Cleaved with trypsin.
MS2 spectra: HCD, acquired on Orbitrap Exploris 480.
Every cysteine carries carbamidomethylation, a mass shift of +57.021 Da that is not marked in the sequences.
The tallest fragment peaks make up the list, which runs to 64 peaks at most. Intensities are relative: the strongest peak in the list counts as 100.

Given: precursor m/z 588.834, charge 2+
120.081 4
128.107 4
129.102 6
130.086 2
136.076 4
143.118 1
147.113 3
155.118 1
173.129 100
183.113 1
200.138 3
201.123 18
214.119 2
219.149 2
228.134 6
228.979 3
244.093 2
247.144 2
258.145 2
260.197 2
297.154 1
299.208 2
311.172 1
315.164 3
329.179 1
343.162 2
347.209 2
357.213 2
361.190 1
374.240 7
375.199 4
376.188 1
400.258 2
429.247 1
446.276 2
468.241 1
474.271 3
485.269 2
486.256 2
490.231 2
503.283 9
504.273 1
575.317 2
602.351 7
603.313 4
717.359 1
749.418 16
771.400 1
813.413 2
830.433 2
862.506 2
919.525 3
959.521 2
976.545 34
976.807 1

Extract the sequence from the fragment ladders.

The precursor at m/z 588.834 with charge 2+ has a neutral mass of 1175.653 Da.

The y-ion series, read from the C-terminus, with a start of 19.018 (water plus a proton):
y1 147.113: +128.095 = K
y2 260.197: +113.084 = L/I
y3 374.240: +114.043 = N
y4 503.283: +129.043 = E
y5 602.351: +99.068 = V
y6 749.418: +147.067 = F
y7 862.506: +113.088 = L/I
y8 919.525: +57.019 = G
y9 976.545: +57.020 = G
How far from the last y ion to MH+? 200.12 = tentatively L/I + S, or T + V, order unknown

b fragments, read from the N-terminus, starting with one proton (1.007):
b2 201.123: +200.116 = tentatively L/I + S, or T + V, order unknown
b3 258.145: +57.022 = G
b4 315.164: +57.019 = G
b6 575.317: +260.153 = tentatively F + L/I, order unknown

That gives [200.116]GGLFVENLK; these steps do not settle the rest. L stands for leucine or isoleucine, which have the same mass.

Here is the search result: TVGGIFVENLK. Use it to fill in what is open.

- TV: calculated 200.116, observed 200.116
Peptide mass: 1175.655 Da (calculated).

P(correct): 0.99
Peak identities: 120.081 F immonium, 129.102 y1-H2O, 130.086 y1-NH3, 147.113 y1, 173.129 a2, 183.113 b2-H2O, 200.138 internal NL-CO, 201.123 b2, 214.119 internal VGG, 219.149 internal FV-CO, 228.134 internal NL, 244.093 internal EN, 247.144 internal FV, 258.145 b3, 260.197 y2, 297.154 b4-H2O, 315.164 b4, 343.162 internal VEN, 357.213 y3-NH3, 374.240 y3, 376.188 internal FVE, 485.269 y4-H2O, 486.256 y4-NH3, 490.231 internal FVEN, 503.283 y4, 575.317 b6, 602.351 y5, 749.418 y6, 862.506 y7, 919.525 y8, 959.521 y9-NH3, 976.545 y9